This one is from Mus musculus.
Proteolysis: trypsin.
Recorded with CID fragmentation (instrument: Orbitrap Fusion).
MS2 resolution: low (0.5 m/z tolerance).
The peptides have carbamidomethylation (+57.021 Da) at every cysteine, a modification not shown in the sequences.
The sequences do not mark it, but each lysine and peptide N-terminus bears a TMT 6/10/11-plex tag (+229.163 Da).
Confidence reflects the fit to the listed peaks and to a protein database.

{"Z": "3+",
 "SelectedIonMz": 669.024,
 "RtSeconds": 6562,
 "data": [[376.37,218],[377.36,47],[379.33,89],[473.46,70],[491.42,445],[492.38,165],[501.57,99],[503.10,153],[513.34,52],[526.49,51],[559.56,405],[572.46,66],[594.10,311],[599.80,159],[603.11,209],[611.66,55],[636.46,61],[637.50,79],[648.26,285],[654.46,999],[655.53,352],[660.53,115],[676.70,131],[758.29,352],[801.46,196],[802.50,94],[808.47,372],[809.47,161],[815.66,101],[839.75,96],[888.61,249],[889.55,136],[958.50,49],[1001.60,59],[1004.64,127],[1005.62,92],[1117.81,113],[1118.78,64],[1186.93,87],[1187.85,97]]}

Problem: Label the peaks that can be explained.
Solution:
y1: 376.37
y1 13C: 377.36
y2-H2O: 473.46
y2: 491.42
y2 13C: 492.38
y6 2+: 501.57
b7 2+: 503.10
b8 2+: 559.56
b9-H2O 2+: 594.10
y8 2+: 599.80
b9 2+: 603.11
y3-H2O: 636.46
y3-NH3: 637.50
y3: 654.46
y3 13C: 655.53
b10 2+: 676.70
b11 2+: 758.29
y4: 801.46
y4 13C: 802.50
b5: 808.47
b5 13C: 809.47
b12 2+: 815.66
y5: 888.61
y5 13C: 889.55
y6: 1001.60
b7: 1004.64
b7 13C: 1005.62
b8: 1117.81
b8 13C: 1118.78

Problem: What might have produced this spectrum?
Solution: YNATEPVISFYDK
Posterior probability: 99%